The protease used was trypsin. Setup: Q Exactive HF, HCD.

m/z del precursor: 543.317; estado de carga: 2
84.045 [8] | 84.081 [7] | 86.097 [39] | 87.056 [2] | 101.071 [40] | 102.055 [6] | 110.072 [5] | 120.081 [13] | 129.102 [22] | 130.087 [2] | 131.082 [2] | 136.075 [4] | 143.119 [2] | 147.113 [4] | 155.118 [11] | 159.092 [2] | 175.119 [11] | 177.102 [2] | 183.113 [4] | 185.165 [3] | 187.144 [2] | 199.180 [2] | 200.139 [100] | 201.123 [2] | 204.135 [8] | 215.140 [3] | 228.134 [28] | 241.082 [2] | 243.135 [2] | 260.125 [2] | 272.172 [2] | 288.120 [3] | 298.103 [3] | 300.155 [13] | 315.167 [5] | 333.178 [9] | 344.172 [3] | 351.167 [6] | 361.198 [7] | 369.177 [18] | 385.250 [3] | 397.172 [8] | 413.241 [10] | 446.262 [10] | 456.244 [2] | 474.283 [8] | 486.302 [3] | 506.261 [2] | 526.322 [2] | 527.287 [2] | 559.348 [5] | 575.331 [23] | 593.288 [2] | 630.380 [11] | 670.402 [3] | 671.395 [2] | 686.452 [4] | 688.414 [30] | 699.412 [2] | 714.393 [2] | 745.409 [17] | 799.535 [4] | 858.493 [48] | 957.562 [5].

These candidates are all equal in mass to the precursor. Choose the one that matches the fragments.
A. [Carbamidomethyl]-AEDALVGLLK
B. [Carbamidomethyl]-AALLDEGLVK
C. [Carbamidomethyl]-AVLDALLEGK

Option C. Ion matches (b and y): 2 for A, 2 for B and 12 for C.

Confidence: 0.85
Ion assignments: y1 +K 147.113 | y2 +G 204.135 | y3 +E 333.178 | y4 +L 446.262 | y5 +L 559.348 | y6 +A 630.380 | y7 +D 745.409 | y8 +L 858.493 | y9 +V 957.562 | b2 +[Carbamidomethyl]-AV 228.134 | b4 +LD 456.244 | b5 +A 527.287 | y1-H2O 129.102 | y1-NH3 130.087 | y3-H2O 315.167 | a1 101.071 | a2 200.139 | internal LE-CO 215.140 | internal LE 243.135 | internal LDA 300.155 | internal LDAL 413.241 | immonium E-H2O 84.045 | immonium K-NH3 84.081 | immonium L/I 86.097 | immonium E 102.055